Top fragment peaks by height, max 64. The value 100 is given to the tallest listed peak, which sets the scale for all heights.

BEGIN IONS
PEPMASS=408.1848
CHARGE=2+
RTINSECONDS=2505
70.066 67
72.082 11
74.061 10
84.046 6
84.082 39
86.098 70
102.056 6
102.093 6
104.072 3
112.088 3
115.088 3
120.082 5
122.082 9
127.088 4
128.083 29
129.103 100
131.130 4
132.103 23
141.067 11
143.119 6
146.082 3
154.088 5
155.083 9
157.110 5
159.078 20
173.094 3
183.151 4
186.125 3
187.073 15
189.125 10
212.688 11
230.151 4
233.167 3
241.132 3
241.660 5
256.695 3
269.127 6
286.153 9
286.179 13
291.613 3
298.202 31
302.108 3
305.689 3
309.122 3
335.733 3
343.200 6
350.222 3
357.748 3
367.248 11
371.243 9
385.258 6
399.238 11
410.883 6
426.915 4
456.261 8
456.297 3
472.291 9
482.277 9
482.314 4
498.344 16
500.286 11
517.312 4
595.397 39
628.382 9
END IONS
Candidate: GEGDNGPGL, probability 99%
Modified residues: none
Molecular formula: C32H50N10O15
Monoisotopic mass: 814.3457 Da
Error: +11.4 ppm
Bonds covered: 5 of 8
Species: Homo sapiens
Observed mass: 814.355 Da
Residues the ladder does not order: G1-E2, G3-N5
Peaks accounted for: immonium P at 70.066; immonium E-H2O at 84.046; immonium L/I at 86.098; immonium E at 102.056; y1 at 132.103; a2 at 159.078; b2 at 187.073; y2 at 189.125; NGP internal at 269.127; y3 at 286.179; y4 at 343.200

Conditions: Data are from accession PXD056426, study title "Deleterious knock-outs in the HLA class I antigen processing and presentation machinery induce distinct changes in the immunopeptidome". Species of origin: Homo sapiens. The sample: strain: HAP1; material: cultured cells; extract: HLA class I immunopeptides (W6/32 immunoprecipitation). The spectra come from peptides that were not subjected to protease digestion. Instrument = Q Exactive HF; fragmentation = HCD.